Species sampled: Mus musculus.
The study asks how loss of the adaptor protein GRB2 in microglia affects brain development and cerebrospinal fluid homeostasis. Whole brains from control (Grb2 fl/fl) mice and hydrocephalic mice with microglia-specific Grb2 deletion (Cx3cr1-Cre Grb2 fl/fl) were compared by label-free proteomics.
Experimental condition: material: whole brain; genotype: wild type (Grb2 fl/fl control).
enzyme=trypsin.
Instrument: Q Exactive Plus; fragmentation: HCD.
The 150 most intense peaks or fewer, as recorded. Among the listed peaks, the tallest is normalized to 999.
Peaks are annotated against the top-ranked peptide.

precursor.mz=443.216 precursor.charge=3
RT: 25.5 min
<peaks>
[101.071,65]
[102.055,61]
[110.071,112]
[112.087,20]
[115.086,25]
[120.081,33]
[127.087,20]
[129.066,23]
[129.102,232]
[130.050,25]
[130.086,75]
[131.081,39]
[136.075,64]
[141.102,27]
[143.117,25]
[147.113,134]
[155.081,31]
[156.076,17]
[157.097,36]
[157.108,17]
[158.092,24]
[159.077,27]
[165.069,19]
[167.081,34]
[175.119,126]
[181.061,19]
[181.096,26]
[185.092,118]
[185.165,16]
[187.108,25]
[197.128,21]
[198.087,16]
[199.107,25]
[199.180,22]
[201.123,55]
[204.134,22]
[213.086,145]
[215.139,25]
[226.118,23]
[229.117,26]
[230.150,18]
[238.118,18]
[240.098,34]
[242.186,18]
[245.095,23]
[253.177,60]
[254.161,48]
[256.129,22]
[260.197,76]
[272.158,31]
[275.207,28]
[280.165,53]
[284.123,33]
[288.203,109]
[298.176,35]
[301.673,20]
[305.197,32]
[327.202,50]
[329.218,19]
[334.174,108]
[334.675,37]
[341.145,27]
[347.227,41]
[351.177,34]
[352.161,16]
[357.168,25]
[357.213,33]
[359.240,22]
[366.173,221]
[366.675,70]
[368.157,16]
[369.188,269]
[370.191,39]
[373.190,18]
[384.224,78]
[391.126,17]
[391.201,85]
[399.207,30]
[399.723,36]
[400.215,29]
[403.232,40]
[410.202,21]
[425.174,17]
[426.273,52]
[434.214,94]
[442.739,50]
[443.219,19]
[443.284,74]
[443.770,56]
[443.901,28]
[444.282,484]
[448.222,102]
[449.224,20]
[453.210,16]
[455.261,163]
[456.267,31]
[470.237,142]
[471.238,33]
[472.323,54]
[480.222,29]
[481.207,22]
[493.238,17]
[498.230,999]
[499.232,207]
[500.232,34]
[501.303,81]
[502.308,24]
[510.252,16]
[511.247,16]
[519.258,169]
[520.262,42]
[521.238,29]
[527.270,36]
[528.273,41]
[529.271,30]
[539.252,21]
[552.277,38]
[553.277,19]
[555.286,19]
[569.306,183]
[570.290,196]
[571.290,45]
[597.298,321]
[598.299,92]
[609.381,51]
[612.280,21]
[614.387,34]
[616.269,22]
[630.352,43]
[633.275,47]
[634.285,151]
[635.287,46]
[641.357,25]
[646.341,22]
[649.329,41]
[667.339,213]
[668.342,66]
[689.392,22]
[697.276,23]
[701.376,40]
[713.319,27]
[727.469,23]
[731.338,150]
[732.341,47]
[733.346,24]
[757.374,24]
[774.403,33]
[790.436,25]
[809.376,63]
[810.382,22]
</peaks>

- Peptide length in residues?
  Peptide length = 12 residues.

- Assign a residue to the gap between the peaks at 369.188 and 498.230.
  Observed difference: 129.042. Matching residue: glutamate (E). Residue mass: 129.043.

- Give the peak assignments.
  147.113 -> y1; 391.201 -> y3; 448.222 -> y4; 519.258 -> y5; 634.285 -> y6; 731.338 -> y7; 366.173 -> y7^2; 254.161 -> b2; 369.188 -> b3; 498.230 -> b4; 597.298 -> b5; 809.376 -> b7; 129.102 -> y1-18; 130.086 -> y1-17; 230.150 -> y2-64; 327.202 -> y3-64; 373.190 -> y3-18; 384.224 -> y4-64; 455.261 -> y5-64; 570.290 -> y6-64; 616.269 -> y6-18; 667.339 -> y7-64; 334.174 -> y7-64^2; 357.168 -> y7-18^2; 351.177 -> b3-18; 352.161 -> b3-17; 481.207 -> b4-17; 470.237 -> a4; 569.306 -> a5; 101.071 -> int AG-28; 127.087 -> int GP-28; 129.066 -> int AG; 155.081 -> int GP; 185.092 -> int PD-28; 197.128 -> int VP; 201.123 -> int EV-28; 213.086 -> int PD; 226.118 -> int AGP; 229.117 -> int EV; 245.095 -> int PM(ox); 284.123 -> int PDA; 341.145 -> int PDAG; 102.055 -> Imm-E; 112.087 -> Imm-R-17; 334.675 -> y7-64^2+i; 366.675 -> y7^2+i; 370.191 -> b3+i; 449.224 -> y4+i; 456.267 -> y5-64+i; 471.238 -> a4+i; 499.232 -> b4+i; 500.232 -> b4+2i; 520.262 -> y5+i; 571.290 -> y6-64+i; 598.299 -> b5+i; 635.287 -> y6+i; 668.342 -> y7-64+i; 732.341 -> y7+i; 733.346 -> y7+2i; 810.382 -> b7+i

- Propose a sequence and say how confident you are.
  RPDEVPDAGPM(ox)K (almost certain, 99%)

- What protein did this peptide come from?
  Isoform 3 of Neuroplastin (Nptn, P97300-3), residues 248 to 259.